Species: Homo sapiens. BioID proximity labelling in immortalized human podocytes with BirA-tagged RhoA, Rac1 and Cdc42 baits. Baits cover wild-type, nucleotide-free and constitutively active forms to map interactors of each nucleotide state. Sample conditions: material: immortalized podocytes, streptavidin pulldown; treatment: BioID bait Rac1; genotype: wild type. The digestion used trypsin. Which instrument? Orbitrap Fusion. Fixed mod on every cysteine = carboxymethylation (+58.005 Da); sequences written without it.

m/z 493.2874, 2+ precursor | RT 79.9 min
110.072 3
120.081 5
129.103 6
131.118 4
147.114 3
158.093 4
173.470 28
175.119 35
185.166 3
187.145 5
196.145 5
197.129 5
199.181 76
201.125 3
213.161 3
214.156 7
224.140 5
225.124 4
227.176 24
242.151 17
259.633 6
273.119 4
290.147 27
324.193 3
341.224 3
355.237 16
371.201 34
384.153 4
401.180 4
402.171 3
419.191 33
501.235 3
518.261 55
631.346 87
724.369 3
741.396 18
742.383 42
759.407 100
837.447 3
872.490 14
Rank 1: LLQLVEDR
Reliability: high
Modifications: none | Chemical formula: C43H76N12O14 | Theoretical neutral mass: 984.5604 Da | Precursor mass error: -0.2 ppm | Bonds covered: 7 of 7 | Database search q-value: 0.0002 | Source protein: Probable ATP-dependent RNA helicase DDX5 (DDX5, P17844) | Organism: Homo sapiens | Precursor neutral mass: 984.560 Da
Ions assigned:
110.072 3 ?
120.081 5 ?
129.103 6 ?
131.118 4 ?
147.114 3 ?
158.093 4 y1-NH3
173.470 28 ?
175.119 35 y1
185.166 3 internal-LV-CO
187.145 5 ?
196.145 5 ?
197.129 5 ?
199.181 76 a2
201.125 3 ?
213.161 3 internal-LV
214.156 7 internal-LQ-CO
224.140 5 ?
225.124 4 ?
227.176 24 b2
242.151 17 internal-LQ
259.633 6 y4++
273.119 4 y2-NH3
290.147 27 y2
324.193 3 ?
341.224 3 internal-QLV
355.237 16 b3
371.201 34 y6-H2O++
384.153 4 ?
401.180 4 y3-H2O
402.171 3 ?
419.191 33 y3
501.235 3 y4-NH3
518.261 55 y4
631.346 87 y5
724.369 3 ?
741.396 18 y6-H2O
742.383 42 y6-NH3
759.407 100 y6
837.447 3 ?
872.490 14 y7